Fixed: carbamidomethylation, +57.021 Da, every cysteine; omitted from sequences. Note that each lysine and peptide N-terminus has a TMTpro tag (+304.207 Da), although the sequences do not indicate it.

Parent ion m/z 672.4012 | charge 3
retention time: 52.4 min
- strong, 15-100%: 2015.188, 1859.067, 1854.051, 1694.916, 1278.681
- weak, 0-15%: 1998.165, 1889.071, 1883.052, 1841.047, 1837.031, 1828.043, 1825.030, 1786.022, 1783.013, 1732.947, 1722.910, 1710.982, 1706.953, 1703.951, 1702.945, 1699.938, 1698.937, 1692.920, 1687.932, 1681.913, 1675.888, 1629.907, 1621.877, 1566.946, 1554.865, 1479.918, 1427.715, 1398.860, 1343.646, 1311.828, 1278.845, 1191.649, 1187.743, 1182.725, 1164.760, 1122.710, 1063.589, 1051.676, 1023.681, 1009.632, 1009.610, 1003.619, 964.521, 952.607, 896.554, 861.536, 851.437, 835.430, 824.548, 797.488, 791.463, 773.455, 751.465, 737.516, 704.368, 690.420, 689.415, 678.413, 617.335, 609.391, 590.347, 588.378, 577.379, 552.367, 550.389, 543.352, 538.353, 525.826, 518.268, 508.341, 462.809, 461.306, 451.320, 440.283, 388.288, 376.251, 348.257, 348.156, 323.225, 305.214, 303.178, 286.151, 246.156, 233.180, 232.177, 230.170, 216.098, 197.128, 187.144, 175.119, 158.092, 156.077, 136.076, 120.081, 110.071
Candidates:
1) KSQVLFSVSQGAR (prob. 99%)
Modifications: only the fixed ones
Elemental formula: C77[13C]14H153N21[15N]4O25
Calculated mass: 2014.1821 Da
Explained intensity: 30%
Bond coverage: 11 of 12
Protein match: Chondroitin sulfate proteoglycan 4 (Cspg4, Q00657)
Position in protein: 466-478
Protein's organism: Rattus norvegicus
Precursor neutral mass: 2014.182 Da
Order not shown by the fragments: S9-Q10
Ions assigned:
mz,ion
175.12,y1+
246.16,y2+
303.18,y3+
518.27,y5+
617.34,y6+
704.37,y7+
851.44,y8+
964.52,y9+
1063.59,y10+
1191.65,y11+
1278.68,y12+
737.52,b1+
824.55,b2+
952.61,b3+
1051.68,b4+
1164.76,b5+
1311.83,b6+
1398.86,b7+
158.09,y1-NH3+
286.15,y3-NH3+
1479.92,b8-H2O+
1566.95,b9-H2O+
1023.68,a4+
2015.19,prec+
120.08,imm(F)
305.21,intact tag

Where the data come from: The sample was prepared from Rattus norvegicus. The protease used was trypsin. Acquisition was done on Q Exactive HF.